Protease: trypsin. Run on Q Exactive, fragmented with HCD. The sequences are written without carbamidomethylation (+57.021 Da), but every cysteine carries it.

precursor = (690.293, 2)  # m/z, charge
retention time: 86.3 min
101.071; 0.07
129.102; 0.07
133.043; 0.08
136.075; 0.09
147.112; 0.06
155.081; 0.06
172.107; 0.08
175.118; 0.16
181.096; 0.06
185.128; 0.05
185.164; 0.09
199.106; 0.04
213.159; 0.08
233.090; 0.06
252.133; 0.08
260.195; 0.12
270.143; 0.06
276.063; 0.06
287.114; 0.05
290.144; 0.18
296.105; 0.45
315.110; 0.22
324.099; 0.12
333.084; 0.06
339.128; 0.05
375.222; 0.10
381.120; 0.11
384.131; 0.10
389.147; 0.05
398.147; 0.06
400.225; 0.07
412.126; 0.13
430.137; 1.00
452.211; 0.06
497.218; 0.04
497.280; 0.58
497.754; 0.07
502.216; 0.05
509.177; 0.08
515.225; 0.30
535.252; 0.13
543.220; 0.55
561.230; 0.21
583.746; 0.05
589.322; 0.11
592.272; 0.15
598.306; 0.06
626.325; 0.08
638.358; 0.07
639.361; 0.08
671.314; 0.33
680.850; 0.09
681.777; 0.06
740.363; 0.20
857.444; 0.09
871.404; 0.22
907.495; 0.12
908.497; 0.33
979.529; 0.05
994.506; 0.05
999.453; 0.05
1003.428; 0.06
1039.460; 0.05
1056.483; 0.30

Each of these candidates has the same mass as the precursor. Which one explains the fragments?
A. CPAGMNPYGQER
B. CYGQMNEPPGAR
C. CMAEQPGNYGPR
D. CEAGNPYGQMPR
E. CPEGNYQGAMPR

CYGQMNEPPGAR, candidate B.

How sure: 99%
Peak labels: 497.280 is y5 | 296.105 is a2 | 1056.483 is y10 | 871.404 is y8 | 740.363 is y7 | 175.118 is y1 | 324.099 is b2 | 381.120 is b3 | 136.075 is immonium Y | 252.133 is internal PPG | 509.177 is b4 | 133.043 is a1 | 626.325 is y6 | 400.225 is y4 | 101.071 is immonium Q | 681.777 is parent-NH3^2+ | 1039.460 is y10-NH3 | 999.453 is y9